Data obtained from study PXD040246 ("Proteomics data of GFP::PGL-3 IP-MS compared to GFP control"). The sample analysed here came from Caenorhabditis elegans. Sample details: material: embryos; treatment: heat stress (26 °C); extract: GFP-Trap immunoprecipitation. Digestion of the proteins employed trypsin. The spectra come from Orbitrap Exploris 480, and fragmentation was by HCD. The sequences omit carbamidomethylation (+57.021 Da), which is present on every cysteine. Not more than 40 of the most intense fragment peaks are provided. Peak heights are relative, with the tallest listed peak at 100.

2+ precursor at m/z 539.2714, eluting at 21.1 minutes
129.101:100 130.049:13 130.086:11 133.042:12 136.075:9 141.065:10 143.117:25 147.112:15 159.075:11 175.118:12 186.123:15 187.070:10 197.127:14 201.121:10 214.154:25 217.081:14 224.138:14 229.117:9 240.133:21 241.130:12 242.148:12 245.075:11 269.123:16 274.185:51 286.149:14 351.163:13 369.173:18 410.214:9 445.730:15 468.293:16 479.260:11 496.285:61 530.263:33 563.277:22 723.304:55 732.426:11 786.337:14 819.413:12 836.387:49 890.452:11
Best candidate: QLICSSDVR
Posterior probability: 0.99
Close rivals: -
Mods: only the fixed ones
Elemental formula: C43H76N14O16S
Monoisotopic mass: 1076.5284 Da
Mass error: -0.2 ppm
Explained intensity: 37%
Backbone bonds with an ion: 5 of 8
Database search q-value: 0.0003
Protein's organism: Caenorhabditis elegans
Measured neutral mass: 1076.528 Da
Ion assignments:
129.101 100 ?
130.049 13 ?
130.086 11 ?
133.042 12 imm. C(cam)
136.075 9 ?
141.065 10 ?
143.117 25 ?
147.112 15 ?
159.075 11 ?
175.118 12 y1
186.123 15 ?
187.070 10 ?
197.127 14 ?
201.121 10 ?
214.154 25 a2
217.081 14 ?
224.138 14 b2-H2O
229.117 9 ?
240.133 21 ?
241.130 12 ?
242.148 12 b2
245.075 11 ?
269.123 16 ?
274.185 51 y2
286.149 14 ?
351.163 13 ?
369.173 18 ?
410.214 9 ?
445.730 15 ?
468.293 16 ?
479.260 11 ?
496.285 61 ?
530.263 33 precursor-H2O²⁺
563.277 22 y5
723.304 55 y6
732.426 11 ?
786.337 14 b7-H2O
819.413 12 ?
836.387 49 y7
890.452 11 ?